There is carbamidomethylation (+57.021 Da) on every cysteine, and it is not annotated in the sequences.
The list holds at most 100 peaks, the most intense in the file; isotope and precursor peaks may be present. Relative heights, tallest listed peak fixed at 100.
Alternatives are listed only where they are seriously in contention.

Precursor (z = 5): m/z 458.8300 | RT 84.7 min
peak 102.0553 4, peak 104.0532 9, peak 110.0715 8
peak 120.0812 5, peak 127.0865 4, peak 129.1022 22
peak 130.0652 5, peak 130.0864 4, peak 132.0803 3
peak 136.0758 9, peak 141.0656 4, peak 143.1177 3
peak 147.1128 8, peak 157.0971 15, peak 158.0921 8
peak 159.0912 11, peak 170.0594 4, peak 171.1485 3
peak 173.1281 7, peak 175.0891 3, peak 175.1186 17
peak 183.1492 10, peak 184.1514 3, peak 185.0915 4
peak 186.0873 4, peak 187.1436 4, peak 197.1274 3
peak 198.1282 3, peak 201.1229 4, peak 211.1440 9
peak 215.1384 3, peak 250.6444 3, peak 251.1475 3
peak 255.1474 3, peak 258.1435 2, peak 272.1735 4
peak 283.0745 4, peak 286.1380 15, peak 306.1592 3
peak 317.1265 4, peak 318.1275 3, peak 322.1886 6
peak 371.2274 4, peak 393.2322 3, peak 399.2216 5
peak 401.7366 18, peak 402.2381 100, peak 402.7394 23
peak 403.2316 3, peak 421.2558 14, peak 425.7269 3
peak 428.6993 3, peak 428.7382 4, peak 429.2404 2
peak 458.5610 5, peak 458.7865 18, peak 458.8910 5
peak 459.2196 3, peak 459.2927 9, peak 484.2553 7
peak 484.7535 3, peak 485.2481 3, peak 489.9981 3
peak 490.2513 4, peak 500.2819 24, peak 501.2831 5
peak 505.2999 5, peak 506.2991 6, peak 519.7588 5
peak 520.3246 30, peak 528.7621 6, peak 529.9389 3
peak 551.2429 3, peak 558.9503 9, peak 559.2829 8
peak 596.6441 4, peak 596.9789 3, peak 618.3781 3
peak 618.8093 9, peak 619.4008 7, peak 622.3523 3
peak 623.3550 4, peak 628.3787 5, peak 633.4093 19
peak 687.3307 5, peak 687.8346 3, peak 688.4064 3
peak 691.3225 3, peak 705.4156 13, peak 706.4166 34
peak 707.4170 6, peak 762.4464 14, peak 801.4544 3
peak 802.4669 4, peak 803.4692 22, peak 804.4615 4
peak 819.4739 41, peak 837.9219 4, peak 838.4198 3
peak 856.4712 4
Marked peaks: 175.1186 = y1, 403.2316 = y3, 500.2819 = y4, 250.6444 = y4++, 628.3787 = y5, 856.4712 = y7, 428.7382 = y7++, 618.8093 = y10++, 529.9389 = y13+++, 837.9219 = y14++, 558.9503 = y14+++, 596.6441 = y15+++, 186.0873 = b2, 317.1265 = b3, 484.2553 = y8-NH3++, 158.0921 = a2, 104.0532 = imm. M, 110.0715 = imm. H, 159.0912 = imm. W, 429.2404 = y7++ isotope, 484.7535 = y8-NH3++ isotope, 501.2831 = y4 isotope, 559.2829 = y14+++ isotope, 596.9789 = y15+++ isotope, 838.4198 = y14++ isotope
Suggested sequence: NAMWLSTIHHDQPMKPLDR
Certainty: very high, 99%
Modifications: none
Formula: C100H156N30O28S2
Monoisotopic mass: 2289.1147 Da
Explained intensity: 20%
Bonds covered: 11 of 18
Observed mass: 2289.114 Da
Residues whose order the peaks leave open: N1-A2, T7-H9, H10-Q12, P13-M14, L17-D18
Further peaks fit a co-eluting peptide: VGEIVVFR (2+, m/z 459.77): 157.0971 = b2, 286.1380 = b3, 322.1886 = y2, 399.2216 = b4, 421.2558 = y3, 520.3246 = y4, 633.4093 = y5, 762.4464 = y6, 819.4739 = y7

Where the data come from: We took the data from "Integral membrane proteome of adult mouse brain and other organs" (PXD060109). The sample comes from Mus musculus. Conditions of this sample: genotype: wild type; material: kidney; extract: integral membrane fraction (carbonate-extracted); time: adult. Protease used: trypsin.